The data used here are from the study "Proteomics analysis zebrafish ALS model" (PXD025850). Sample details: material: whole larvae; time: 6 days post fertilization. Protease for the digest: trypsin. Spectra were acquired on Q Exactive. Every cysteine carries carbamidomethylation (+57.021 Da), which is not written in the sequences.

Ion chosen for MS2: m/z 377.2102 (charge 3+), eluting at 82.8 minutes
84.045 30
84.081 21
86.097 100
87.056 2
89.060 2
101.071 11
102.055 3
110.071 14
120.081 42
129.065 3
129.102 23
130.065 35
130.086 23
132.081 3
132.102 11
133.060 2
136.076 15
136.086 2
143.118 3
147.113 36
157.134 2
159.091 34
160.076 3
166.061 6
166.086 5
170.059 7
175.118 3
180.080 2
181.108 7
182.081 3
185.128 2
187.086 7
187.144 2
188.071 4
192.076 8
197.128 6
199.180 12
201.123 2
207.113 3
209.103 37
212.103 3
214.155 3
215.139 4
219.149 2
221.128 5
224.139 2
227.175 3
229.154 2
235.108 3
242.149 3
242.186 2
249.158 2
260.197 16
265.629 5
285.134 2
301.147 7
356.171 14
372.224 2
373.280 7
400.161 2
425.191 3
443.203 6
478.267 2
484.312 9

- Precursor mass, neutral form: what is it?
  From (m/z − 1.00728) × 3 we get 1128.609 Da.

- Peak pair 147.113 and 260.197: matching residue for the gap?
  The gap is 113.084, which matches leucine or isoleucine (L/I), residue mass 113.084.

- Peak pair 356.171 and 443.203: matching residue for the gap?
  The gap amounts to 87.032; the matching residue is serine (S) at residue mass 87.032.

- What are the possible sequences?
  AHFSWQIIK (confident, 99%)

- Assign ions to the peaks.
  {"y1": 147.113, "y2": 260.197, "y3": 373.280, "y3^2": 187.144, "b2": 209.103, "b3": 356.171, "b4": 443.203, "y1-H2O": 129.102, "y1-NH3": 130.086, "y2-H2O": 242.186, "y4-NH3": 484.312, "b4-H2O": 425.191, "a2": 181.108, "internal II-CO": 199.180, "internal FS-CO": 207.113, "internal QI-CO": 214.155, "internal II": 227.175, "internal FS": 235.108, "internal QI": 242.149, "internal HF": 285.134, "Q-NH3 immonium": 84.045, "K-NH3 immonium": 84.081, "L/I immonium": 86.097, "Q immonium": 101.071, "H immonium": 110.071, "F immonium": 120.081, "W immonium": 159.091}

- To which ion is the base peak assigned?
  Ion L/I immonium is the peak at m/z 86.097: the immonium ion of leucine or isoleucine.